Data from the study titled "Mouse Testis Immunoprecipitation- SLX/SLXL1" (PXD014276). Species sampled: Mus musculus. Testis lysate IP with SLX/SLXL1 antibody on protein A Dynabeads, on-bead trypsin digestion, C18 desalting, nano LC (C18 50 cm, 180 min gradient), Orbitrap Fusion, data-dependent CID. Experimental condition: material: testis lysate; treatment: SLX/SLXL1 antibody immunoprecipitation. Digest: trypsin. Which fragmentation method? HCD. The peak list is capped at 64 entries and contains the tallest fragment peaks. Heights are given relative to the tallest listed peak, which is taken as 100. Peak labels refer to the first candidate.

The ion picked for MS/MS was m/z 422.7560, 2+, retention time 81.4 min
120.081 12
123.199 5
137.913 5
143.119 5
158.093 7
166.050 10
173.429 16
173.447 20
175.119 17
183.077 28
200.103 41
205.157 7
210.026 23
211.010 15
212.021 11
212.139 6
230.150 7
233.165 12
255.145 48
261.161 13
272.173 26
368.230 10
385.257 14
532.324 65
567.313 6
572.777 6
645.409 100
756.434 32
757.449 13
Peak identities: 175.119 -> y1 | 272.173 -> y2 | 385.257 -> y3 | 532.324 -> y4 | 645.409 -> y5 | 200.103 -> b2 | 158.093 -> y1-NH3 | 255.145 -> y2-NH3 | 368.230 -> y3-NH3 | 756.434 -> y6-NH3 | 183.077 -> b2-NH3 | 233.165 -> internal LF-CO | 261.161 -> internal LF | 120.081 -> imm F
Candidates, best first:
* AQLFLPR: secure, 98%
Mods: none; Chemical formula: C40H65N11O9; Precursor mass error: +0.9 ppm; Intensity explained: 73%; Bonds covered: 5 of 6; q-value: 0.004; Species: Mus musculus; Measured neutral mass: 843.497 Da; Residues the ladder does not order: A1-Q2